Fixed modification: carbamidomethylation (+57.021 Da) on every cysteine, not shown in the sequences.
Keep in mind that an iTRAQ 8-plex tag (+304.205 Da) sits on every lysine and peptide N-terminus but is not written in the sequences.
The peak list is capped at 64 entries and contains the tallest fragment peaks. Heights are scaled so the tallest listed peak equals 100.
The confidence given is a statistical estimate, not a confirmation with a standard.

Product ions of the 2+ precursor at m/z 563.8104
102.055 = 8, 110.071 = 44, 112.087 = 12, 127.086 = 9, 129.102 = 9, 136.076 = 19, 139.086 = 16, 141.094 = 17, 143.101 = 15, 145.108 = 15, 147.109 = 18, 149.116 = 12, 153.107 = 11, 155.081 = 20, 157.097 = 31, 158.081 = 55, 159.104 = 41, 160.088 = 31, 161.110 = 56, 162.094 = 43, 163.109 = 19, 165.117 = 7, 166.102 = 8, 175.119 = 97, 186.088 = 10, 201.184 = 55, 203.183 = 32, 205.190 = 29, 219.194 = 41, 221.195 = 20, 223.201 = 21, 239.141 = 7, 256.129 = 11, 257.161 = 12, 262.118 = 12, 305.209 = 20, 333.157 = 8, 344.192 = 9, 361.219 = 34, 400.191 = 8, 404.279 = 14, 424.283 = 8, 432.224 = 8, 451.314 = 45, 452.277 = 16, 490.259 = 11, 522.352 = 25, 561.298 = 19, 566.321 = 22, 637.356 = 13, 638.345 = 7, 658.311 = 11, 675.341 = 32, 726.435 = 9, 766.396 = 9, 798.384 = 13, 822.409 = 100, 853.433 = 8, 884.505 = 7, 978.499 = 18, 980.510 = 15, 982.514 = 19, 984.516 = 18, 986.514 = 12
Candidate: FNAESVR (firm, 99%)
Molecular formula: C42[13C]7H79N14[15N]O15
Theoretical neutral mass: 1125.6085 Da
Error: -2.0 ppm
Share of listed intensity explained: 24%
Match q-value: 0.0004
Protein match: CCT-theta (PTTT1_LOCUS34590, A0A8J9S9C1)
Organism: Phaeodactylum tricornutum
Measured neutral mass: 1125.606 Da
Residues whose order the peaks leave open: none
Fragment assignments:
- 175.12: y1 +R
- 361.22: y3 +SV
- 490.26: y4 +E
- 561.30: y5 +A
- 675.34: y6 +N
- 452.28: b1 +F
- 566.32: b2 +N
- 637.36: b3 +A
- 766.40: b4 +E
- 853.43: b5 +S
- 257.16: y2-NH3
- 344.19: y3-NH3
- 658.31: y6-NH3
- 424.28: a1
- 102.06: imm E
- 112.09: imm R-NH3
- 305.21: cleaved tag

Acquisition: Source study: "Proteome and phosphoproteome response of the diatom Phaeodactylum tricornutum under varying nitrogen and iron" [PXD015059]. The sample derives from Phaeodactylum tricornutum. Experimental condition: material: cells. Digestion enzyme: trypsin. The instrument was LTQ Orbitrap Velos.